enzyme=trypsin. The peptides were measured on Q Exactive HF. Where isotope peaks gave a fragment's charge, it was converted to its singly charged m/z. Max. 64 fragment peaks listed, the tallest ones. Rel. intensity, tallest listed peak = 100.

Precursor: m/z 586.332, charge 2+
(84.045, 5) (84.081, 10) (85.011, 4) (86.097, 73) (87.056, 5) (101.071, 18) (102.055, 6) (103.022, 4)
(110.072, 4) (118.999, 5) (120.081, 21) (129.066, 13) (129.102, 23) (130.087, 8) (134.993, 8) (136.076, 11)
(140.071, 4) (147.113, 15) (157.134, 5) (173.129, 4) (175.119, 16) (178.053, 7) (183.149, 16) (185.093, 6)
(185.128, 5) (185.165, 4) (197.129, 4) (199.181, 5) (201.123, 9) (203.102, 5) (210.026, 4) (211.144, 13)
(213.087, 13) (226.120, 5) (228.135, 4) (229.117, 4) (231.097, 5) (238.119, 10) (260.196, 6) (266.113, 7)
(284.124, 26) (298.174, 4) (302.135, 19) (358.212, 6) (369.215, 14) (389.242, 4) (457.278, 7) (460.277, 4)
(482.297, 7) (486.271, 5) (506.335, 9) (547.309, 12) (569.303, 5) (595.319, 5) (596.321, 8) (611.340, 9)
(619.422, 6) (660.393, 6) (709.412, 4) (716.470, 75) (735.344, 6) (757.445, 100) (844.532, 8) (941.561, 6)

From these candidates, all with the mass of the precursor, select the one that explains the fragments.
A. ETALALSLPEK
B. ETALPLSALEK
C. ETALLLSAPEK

ETALPLSALEK (B). Ion matches (b and y): 5 for A, 9 for B and 5 for C.

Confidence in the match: 99%
Annotation: y7+ = 757.445, imm. L/I = 86.097, b3-H2O+ = 284.124, y1-H2O+ = 129.102, b3+ = 302.135, internal LP-CO = 183.149, y1+ = 147.113, internal PLSA = 369.215, b2-H2O+ = 213.087, internal LP = 211.144, y5+ = 547.309, imm. K-NH3 = 84.081, internal PLSALE = 611.340, internal LS = 201.123, y1-NH3+ = 130.087, internal PLSAL = 482.297, y9+ = 941.561, a1+ = 102.055, y6+ = 660.393, internal AL = 185.128, a2+ = 203.102, imm. E-H2O = 84.045, b2+ = 231.097, internal AL-CO = 157.134, internal LS-CO = 173.129, y3+ = 389.242, internal PLS = 298.174, y4+ = 460.277